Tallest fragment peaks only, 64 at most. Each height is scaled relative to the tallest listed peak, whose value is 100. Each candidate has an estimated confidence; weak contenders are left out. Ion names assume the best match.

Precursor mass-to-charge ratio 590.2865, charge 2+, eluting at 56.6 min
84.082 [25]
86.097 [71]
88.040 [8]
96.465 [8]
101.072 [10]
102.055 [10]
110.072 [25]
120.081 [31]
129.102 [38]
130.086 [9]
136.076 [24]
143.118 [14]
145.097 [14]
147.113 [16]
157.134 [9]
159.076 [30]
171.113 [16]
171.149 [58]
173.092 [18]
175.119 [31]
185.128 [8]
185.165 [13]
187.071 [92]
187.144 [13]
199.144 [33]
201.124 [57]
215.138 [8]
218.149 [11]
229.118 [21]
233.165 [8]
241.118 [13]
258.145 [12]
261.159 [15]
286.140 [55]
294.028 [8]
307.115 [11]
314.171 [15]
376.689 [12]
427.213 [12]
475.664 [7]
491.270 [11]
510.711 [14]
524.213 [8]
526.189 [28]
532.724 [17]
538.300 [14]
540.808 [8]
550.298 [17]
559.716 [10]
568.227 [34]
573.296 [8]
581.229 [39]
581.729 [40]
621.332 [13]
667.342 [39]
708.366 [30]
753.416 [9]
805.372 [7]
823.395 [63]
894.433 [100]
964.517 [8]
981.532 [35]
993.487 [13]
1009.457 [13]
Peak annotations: y1 +R 175.119, y4 +FVE 550.298, y5 +A 621.332, y6 +S 708.366, y7 +N[+0.9840] 823.395, y8 +A 894.433, b2 +DA 187.071, b3 +V 286.140, a1 88.040, a2 159.076, a3 258.145, immonium E 102.055, immonium F 120.081
Putative peptide: DAVAN[+0.9840]SAFVER
Reliability: 0.99
Modified residues: deamidation on N5
Chemical formula: C50H78N14O19
Calculated monoisotopic mass: 1178.5568 Da
Explained intensity: 34%
Cleavages seen: 7 of 10
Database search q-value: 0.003
Protein: Heat shock protein 90 (WBGene00107635, A0A8R1YC69)
Neutral mass: 1178.558 Da
Order not fixed by the main ion series: D1-A2, F8-E10

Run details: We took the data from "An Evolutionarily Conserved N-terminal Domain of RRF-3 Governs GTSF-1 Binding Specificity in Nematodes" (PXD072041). The study's record names Caenorhabditis briggsae and Pristionchus pacificus. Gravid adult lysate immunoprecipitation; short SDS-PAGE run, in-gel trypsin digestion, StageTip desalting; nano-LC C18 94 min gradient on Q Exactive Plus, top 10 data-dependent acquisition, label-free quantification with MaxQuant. Experimental condition: material: whole animals (gravid adults); genotype: wild type; treatment: IgG control (rabbit IgG); time: adult; extract: immunoprecipitation. Digestion: trypsin. Recorded with HCD fragmentation (instrument: Q Exactive Plus).